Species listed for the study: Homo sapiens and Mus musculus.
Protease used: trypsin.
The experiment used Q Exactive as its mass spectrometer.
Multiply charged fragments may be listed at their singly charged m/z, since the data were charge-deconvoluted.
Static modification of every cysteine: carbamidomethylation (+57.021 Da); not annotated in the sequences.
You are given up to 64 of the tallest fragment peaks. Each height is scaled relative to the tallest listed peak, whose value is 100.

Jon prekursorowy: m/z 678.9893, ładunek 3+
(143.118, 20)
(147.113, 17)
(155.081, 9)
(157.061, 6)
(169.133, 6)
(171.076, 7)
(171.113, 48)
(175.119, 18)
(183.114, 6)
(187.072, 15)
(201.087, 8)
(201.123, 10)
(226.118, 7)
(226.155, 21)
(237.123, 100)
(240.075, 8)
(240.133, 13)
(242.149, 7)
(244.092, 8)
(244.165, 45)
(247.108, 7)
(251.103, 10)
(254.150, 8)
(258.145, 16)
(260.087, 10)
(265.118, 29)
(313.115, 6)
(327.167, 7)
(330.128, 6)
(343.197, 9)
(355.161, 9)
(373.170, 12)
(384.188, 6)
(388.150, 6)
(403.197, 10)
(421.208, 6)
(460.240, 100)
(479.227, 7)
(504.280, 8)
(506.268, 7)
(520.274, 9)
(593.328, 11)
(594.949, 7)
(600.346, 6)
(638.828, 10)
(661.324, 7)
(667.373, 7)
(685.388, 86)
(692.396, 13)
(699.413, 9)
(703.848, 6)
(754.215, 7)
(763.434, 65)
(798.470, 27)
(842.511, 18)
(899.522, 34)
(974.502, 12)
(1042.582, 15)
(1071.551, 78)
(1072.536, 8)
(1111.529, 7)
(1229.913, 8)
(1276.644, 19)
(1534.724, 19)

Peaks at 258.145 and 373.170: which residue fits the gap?
The gap is 115.025, which matches aspartate (D), residue mass 115.027.

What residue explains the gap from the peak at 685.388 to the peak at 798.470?
The difference is 113.082, which corresponds to leucine or isoleucine (L/I), residue mass 113.084.

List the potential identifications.
LGSDGAEESM(+15.99)E(+14.02)TLPKPSEK
Certainty: fairly confident, 90%

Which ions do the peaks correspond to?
[(147.113, "y1"), (460.240, "y4"), (685.388, "y6"), (343.197, "y6++"), (798.470, "y7"), (899.522, "y8"), (1042.582, "y9"), (1276.644, "y11"), (638.828, "y11++"), (1534.724, "y13"), (171.113, "b2"), (258.145, "b3"), (373.170, "b4"), (667.373, "y6-H2O"), (240.133, "b3-H2O"), (355.161, "b4-H2O"), (143.118, "a2"), (201.087, "int. AE"), (226.155, "int. PK"), (244.092, "int. DGA"), (260.087, "int. GSD"), (330.128, "int. AEE")]

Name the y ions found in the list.
y1, y4, y6, y7, y8, y9, y11 and y13.

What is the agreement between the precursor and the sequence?
Using the theoretical m/z of 678.9894, one obtains an error of -0.1 ppm.